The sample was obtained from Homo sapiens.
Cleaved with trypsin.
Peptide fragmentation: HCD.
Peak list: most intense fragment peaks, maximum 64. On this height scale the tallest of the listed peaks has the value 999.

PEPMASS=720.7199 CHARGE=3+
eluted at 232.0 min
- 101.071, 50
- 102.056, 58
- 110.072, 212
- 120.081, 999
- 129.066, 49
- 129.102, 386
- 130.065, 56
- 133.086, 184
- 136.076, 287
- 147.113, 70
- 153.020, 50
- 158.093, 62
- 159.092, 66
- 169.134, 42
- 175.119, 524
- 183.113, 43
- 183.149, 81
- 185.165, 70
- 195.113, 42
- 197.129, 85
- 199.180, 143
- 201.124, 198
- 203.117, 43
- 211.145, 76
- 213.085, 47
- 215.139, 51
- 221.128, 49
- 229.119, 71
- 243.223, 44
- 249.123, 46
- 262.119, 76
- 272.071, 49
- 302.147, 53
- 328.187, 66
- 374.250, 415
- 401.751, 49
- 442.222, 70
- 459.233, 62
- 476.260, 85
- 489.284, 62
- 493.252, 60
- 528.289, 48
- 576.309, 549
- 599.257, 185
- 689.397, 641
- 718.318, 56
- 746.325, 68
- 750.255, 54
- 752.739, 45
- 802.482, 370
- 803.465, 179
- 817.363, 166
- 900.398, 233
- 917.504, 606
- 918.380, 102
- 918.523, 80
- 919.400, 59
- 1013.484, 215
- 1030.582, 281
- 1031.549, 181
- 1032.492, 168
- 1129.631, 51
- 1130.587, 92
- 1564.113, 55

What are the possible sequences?
FNAHEFATLVIDILSDAKR - 99%

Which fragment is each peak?
175.119 = y(1) | 374.250 = y(3) | 489.284 = y(4) | 576.309 = y(5) | 689.397 = y(6) | 802.482 = y(7) | 917.504 = y(8) | 1030.582 = y(9) | 262.119 = b(2) | 599.257 = b(5) | 746.325 = b(6) | 817.363 = b(7) | 158.093 = y(1)-NH3 | 900.398 = b(8)-H2O | 1013.484 = b(9)-H2O | 183.113 = int(LS-H2O) | 197.129 = int(TL-H2O) | 201.124 = int(LS) | 215.139 = int(TL) | 229.119 = int(ID) | 328.187 = int(VID) | 102.056 = E immonium | 110.072 = H immonium | 120.081 = F immonium

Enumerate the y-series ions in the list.
y1, y3, y4, y5, y6, y7, y8 and y9.

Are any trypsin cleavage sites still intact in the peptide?
Cleavage was missed after K18, for a total of 1.

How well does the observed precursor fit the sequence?
Calculated m/z 720.7198 implies an error of +0.2 ppm.

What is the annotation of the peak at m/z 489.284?
Peak m/z 489.284 -> y(4): the last 4 residues (DAKR), charge 1+.